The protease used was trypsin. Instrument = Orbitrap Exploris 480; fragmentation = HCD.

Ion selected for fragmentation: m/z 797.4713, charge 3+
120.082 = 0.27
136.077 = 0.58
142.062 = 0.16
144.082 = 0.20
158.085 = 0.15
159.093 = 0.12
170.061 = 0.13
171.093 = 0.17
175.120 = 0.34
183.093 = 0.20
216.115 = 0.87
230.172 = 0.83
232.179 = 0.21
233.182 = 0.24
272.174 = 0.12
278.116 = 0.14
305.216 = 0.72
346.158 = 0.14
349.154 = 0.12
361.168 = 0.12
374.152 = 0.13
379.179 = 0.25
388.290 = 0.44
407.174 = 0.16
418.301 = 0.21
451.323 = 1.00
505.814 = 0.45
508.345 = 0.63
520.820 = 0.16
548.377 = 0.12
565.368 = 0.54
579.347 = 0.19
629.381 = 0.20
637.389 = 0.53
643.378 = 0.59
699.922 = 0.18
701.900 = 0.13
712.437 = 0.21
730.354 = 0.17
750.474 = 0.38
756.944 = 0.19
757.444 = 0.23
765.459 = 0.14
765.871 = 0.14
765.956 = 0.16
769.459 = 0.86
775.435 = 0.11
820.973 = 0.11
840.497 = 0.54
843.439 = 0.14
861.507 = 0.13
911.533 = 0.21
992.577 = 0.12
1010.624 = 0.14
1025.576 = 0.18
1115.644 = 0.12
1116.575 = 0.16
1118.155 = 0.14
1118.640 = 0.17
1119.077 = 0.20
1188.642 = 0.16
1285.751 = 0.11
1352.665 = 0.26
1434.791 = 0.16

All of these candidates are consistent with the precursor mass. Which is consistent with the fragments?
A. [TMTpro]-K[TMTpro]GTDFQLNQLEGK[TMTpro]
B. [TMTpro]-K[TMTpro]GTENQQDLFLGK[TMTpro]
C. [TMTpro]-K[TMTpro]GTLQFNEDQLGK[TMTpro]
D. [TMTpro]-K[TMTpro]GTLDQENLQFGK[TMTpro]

[TMTpro]-K[TMTpro]GTDFQLNQLEGK[TMTpro], option A. Matching b and y ions: 13 for A, 2 for B, 2 for C and 2 for D.

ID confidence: 0.99
Peak identities:
| m/z | ion |
|---|---|
| 451.32 | y1 |
| 305.22 | intact tag |
| 508.35 | y2 |
| 643.38 | b6^2 |
| 637.39 | y3 |
| 505.81 | b4^2 |
| 750.47 | y4 |
| 120.08 | Imm-F |
| 757.44 | b8^2+i |
| 579.35 | b5^2 |
| 756.94 | b8^2 |
| 699.92 | b7^2 |
| 1010.62 | b4 |
| 861.51 | y5-NH3 |
| 992.58 | y6 |
| 820.97 | b9^2 |
| 1285.75 | b6 |